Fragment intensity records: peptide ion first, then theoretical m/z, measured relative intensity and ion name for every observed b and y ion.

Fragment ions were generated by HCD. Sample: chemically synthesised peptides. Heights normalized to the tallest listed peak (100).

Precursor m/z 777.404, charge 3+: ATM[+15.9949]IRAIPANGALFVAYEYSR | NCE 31
556.798 | 100 b11(2+); 788.357 | 98 y6; 592.316 | 68 b12(2+); 887.426 | 66 y7; 773.434 | 63 b7
717.320 | 58 y5; 1034.494 | 57 y8; 1183.625 | 25 b12; 554.257 | 21 y4; 425.214 | 21 y3
648.858 | 21 b13(2+); 1147.578 | 20 y9; 175.119 | 11 y1; 528.287 | 10 b10(2+); 941.524 | 10 b9
1296.709 | 9 b13; 262.151 | 9 y2; 722.392 | 8 b14(2+); 1112.588 | 6 b11; 435.747 | 5 b8(2+)
387.221 | 5 b7(2+); 471.266 | 5 b9(2+); 660.350 | 4 b6; 1055.567 | 4 b10; 1275.637 | 3 y11
589.313 | 2 b5; 779.388 | 2 y14(2+); 1218.615 | 2 y10; 1443.778 | 2 b14; 173.092 | 2 b2
771.927 | 2 b15(2+); 320.127 | 1 b3; 1389.680 | 1 y12; 330.679 | 1 b6(2+); 574.293 | 1 y9(2+)
807.445 | 1 b16(2+); 359.164 | 1 y5(2+); 517.751 | 1 y8(2+)

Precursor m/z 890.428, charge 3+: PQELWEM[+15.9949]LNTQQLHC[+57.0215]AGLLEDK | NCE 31
226.119 | 100 b2; 355.161 | 99 b3; 468.245 | 60 b4; 262.140 | 44 y2; 1042.499 | 43 y9
905.440 | 41 y8; 1101.520 | 34 y18(2+); 1043.487 | 28 b8; 1008.480 | 28 y17(2+); 504.266 | 27 y4
674.372 | 26 y6; 391.182 | 25 y3; 147.113 | 22 y1; 943.959 | 18 y16(2+); 1155.583 | 18 y10
521.753 | 17 y9(2+); 745.409 | 16 y7; 783.367 | 16 b6; 1222.583 | 16 y20(2+); 813.899 | 15 y14(2+)
1283.641 | 14 y11; 870.441 | 14 y15(2+); 1158.062 | 13 y19(2+); 654.325 | 13 b5; 930.403 | 10 b7
756.877 | 8 y13(2+); 1512.748 | 8 y13; 1083.509 | 8 b18(2+); 1627.778 | 7 b13; 617.350 | 7 y5
578.295 | 6 y10(2+)

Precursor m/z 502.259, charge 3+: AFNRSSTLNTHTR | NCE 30
628.316 | 100 y5; 764.369 | 70 b7; 514.273 | 54 y4; 496.251 | 53 b9(2+); 643.832 | 52 y11(2+)
413.226 | 43 y3; 717.366 | 36 y12(2+); 175.119 | 30 y1; 314.662 | 22 y5(2+); 877.453 | 22 b8
257.640 | 21 y4(2+); 207.116 | 20 y3(2+); 663.321 | 19 b6; 276.167 | 17 y2; 741.400 | 16 y6
991.496 | 13 b9

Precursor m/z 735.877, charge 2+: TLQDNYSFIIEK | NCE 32
147.113 | 100 y1; 215.139 | 77 b2; 389.239 | 45 y3; 1128.557 | 42 y9; 276.155 | 32 y2
1256.616 | 28 y10; 899.487 | 26 y7; 1013.530 | 26 y8; 343.198 | 24 b3; 502.324 | 19 y4
649.392 | 15 y5

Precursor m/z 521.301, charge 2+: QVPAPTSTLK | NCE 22
814.467 | 100 y8; 407.737 | 63 y8(2+); 228.134 | 38 b2; 646.377 | 17 y6; 717.414 | 3 y7
323.692 | 2 y6(2+); 457.271 | 1 y9(2+); 549.324 | 1 y5; 147.113 | 1 y1; 448.277 | 1 y4
325.187 | 1 b3; 396.224 | 1 b4

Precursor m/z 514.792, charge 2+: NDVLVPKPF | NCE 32
263.139 | 100 y2; 230.077 | 88 b2; 488.287 | 85 y4; 329.146 | 81 b3; 587.355 | 32 y5
700.439 | 25 y6; 442.230 | 13 b4; 391.234 | 11 y3; 799.508 | 8 y7; 166.086 | 3 y1
541.298 | 1 b5; 294.181 | 1 y5(2+); 914.535 | 1 y8; 244.647 | 1 y4(2+)

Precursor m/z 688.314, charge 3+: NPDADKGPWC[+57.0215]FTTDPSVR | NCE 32
458.272 | 100 y4; 775.394 | 26 y7; 922.463 | 20 y8; 674.347 | 19 y6; 573.299 | 9 y5
926.420 | 8 y16(2+); 212.103 | 7 b2; 868.907 | 7 y15(2+); 1082.494 | 7 y9; 175.119 | 6 y1
833.388 | 3 y14(2+); 775.875 | 3 y13(2+); 1422.647 | 3 y12; 229.640 | 2 y4(2+); 683.316 | 2 y11(2+)
327.130 | 2 b3; 491.225 | 2 b9(2+); 711.827 | 2 y12(2+); 1365.626 | 2 y11; 398.167 | 1 b4
513.194 | 1 b5; 571.240 | 1 b10(2+); 541.750 | 1 y9(2+); 698.310 | 1 b7; 1268.573 | 1 y10
974.947 | 1 y17(2+); 981.442 | 1 b9; 361.219 | 1 y3; 388.201 | 1 y7(2+); 1141.473 | 1 b10
274.187 | 1 y2; 641.289 | 1 b6; 634.790 | 1 y10(2+); 287.153 | 1 y5(2+); 644.774 | 1 b11(2+)
337.677 | 1 y6(2+); 695.298 | 1 b12(2+); 795.363 | 1 b8

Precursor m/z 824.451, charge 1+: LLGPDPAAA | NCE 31
329.182 | 100 y4; 598.283 | 37 y7; 496.277 | 19 b5; 541.262 | 17 y6; 664.366 | 16 b7
735.404 | 14 b8; 227.175 | 13 b2; 711.367 | 9 y8; 284.197 | 7 b3; 444.209 | 3 y5
232.129 | 3 y3; 161.092 | 2 y2; 593.329 | 1 b6; 381.250 | 1 b4

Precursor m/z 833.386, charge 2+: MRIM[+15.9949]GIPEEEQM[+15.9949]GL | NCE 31
718.374 | 100 b6; 948.398 | 34 y8; 336.159 | 19 y3; 1330.613 | 14 b11; 1073.512 | 14 b9
1202.554 | 13 b10; 944.469 | 10 b8; 739.328 | 8 b12(2+); 464.217 | 7 y4; 605.290 | 6 b5
665.810 | 5 b11(2+); 815.427 | 5 b7; 601.781 | 5 b10(2+); 548.268 | 5 b4; 288.149 | 4 b2
189.123 | 3 y2; 401.233 | 3 b3

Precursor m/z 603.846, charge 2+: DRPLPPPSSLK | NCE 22
546.332 | 100 y10(2+); 935.556 | 19 y9; 1060.579 | 16 b10; 272.135 | 15 b2; 725.419 | 10 y7
482.272 | 10 b4; 147.113 | 10 y1; 260.197 | 4 y2; 347.229 | 3 y3; 947.495 | 3 b9
579.325 | 2 b5

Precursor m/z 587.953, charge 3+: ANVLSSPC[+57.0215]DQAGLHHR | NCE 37
186.087 | 100 b2; 595.778 | 79 y10(2+); 818.438 | 34 y7; 175.119 | 33 y1; 933.465 | 31 y8
619.342 | 29 y5; 690.379 | 26 y6; 285.156 | 25 b3; 449.237 | 20 y3; 1093.496 | 19 y9
312.178 | 17 y2; 547.251 | 16 y9(2+); 1190.548 | 15 y10; 639.294 | 13 y11(2+); 1277.580 | 7 y11
739.352 | 7 y13(2+); 682.810 | 6 y12(2+); 467.236 | 6 y8(2+); 562.321 | 6 y4; 225.122 | 6 y3(2+)

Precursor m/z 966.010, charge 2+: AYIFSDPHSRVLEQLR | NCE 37
617.854 | 100 y10(2+); 175.119 | 14 y1; 235.108 | 13 b2; 416.262 | 5 y3; 348.192 | 4 b3
500.799 | 3 y8(2+); 757.457 | 3 y6; 658.388 | 2 y5; 288.203 | 2 y2; 930.492 | 2 y15(2+)

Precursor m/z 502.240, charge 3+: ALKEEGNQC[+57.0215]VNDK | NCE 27
635.282 | 100 y5; 660.796 | 84 y11(2+); 475.251 | 82 y4; 376.183 | 74 y3; 185.128 | 30 b2
435.719 | 23 b8(2+); 262.140 | 19 y2; 763.340 | 18 y6; 371.690 | 17 b7(2+); 742.373 | 16 b7
628.330 | 16 b6; 717.338 | 14 y12(2+); 382.174 | 14 y6(2+); 571.309 | 12 b5; 147.113 | 11 y1
318.145 | 10 y5(2+); 870.432 | 7 b8; 442.266 | 6 b4; 515.735 | 5 b9(2+); 439.195 | 4 y7(2+)
313.223 | 3 b3; 1192.490 | 2 y10; 238.129 | 2 y4(2+); 1030.462 | 2 b9; 934.405 | 1 y8
1063.447 | 1 y9; 467.706 | 1 y8(2+); 877.383 | 1 y7; 314.669 | 1 b6(2+); 679.804 | 1 b12(2+)
596.749 | 1 y10(2+); 532.227 | 1 y9(2+); 565.269 | 1 b10(2+); 286.158 | 1 b5(2+); 221.637 | 1 b4(2+)